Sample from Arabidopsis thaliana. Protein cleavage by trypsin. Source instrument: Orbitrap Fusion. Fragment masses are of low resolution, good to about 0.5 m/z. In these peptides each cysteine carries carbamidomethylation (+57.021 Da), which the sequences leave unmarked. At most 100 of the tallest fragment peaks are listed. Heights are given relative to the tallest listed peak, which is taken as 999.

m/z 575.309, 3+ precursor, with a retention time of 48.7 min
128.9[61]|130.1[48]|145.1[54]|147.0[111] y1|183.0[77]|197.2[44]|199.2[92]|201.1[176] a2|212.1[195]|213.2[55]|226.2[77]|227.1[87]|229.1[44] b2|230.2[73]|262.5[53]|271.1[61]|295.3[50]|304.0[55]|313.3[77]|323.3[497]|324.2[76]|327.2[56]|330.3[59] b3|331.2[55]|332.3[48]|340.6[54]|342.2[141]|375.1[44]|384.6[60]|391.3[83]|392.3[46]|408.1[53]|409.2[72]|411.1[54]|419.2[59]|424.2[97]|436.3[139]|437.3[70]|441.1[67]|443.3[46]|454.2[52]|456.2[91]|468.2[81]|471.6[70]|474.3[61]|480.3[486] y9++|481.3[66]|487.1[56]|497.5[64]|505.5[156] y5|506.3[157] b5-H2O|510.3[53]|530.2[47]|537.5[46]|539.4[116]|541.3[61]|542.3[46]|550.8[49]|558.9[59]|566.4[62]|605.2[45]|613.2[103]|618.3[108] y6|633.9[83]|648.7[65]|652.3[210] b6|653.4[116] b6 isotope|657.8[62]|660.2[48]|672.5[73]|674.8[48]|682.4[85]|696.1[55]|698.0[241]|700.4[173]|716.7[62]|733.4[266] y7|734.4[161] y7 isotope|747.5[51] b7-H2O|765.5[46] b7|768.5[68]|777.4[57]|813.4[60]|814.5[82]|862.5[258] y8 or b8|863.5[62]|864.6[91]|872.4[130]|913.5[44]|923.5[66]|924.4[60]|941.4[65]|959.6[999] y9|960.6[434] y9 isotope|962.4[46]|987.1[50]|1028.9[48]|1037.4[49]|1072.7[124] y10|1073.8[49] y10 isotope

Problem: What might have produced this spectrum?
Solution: EVTPPQIPEDLSSAIK
Estimated probability: 99%
Alternatives: none

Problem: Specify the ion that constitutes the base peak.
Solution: The ion y9 accounts for m/z 959.6: the last 9 residues (PEDLSSAIK), charge 1+.

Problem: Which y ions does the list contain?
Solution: y1, y5, y6, y7, y9 and y10.

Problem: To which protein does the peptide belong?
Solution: ATP-citrate synthase beta chain protein 1 (ACLB-1, Q9C522), residues 328 to 343 (not unique: other genes encoding it, 1).

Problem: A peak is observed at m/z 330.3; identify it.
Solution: m/z 330.3, ion b3, the first 3 residues (EVT), charge 1+.